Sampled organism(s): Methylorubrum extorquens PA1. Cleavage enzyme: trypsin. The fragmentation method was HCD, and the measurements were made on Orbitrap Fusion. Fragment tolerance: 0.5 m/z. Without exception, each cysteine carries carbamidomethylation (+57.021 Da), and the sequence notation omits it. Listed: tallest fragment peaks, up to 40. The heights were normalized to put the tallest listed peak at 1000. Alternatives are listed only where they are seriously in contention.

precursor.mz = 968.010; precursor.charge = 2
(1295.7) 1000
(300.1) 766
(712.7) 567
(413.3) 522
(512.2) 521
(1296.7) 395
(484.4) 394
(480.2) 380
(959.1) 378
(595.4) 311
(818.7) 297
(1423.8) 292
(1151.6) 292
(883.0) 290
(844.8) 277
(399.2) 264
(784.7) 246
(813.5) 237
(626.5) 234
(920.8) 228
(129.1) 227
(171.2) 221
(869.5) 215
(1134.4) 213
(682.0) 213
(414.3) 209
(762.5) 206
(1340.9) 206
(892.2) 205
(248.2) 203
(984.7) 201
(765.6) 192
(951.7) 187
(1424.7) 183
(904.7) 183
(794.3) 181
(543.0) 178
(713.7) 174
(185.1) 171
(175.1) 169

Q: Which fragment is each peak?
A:
* 1295.7 = y13
* 300.1 = b3
* 712.7 = y14 2+
* 413.3 = b4
* 512.2 = b5
* 1296.7 = y13 isotope
* 484.4 = a5
* 480.2 = y4
* 959.1 = prec-H2O 2+
* 595.4 = y5
* 818.7 = y16 2+
* 1423.8 = y14
* 1151.6 = y11
* 883.0 = y17 2+
* 784.7 = b8
* 129.1 = y1-H2O
* 171.2 = b2
* 1340.9 = b14
* 248.2 = y2
* 984.7 = b10
* 951.7 = y9
* 1424.7 = y14 isotope
* 794.3 = b16 2+

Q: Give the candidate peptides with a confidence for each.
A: GIELVKGSAEASVVDMTTK
Confidence in the match: 99%

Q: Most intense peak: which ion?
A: The m/z 1295.7 peak is y13, meaning the last 13 residues (GSAEASVVDMTTK), charge 1+.

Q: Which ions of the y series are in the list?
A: y2, y4, y5, y9, y11, y13, y14, y16 and y17.

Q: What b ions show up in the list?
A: b2, b3, b4, b5, b8, b10, b14 and b16.

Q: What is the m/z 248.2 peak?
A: m/z 248.2, ion y2, the last 2 residues (TK), charge 1+.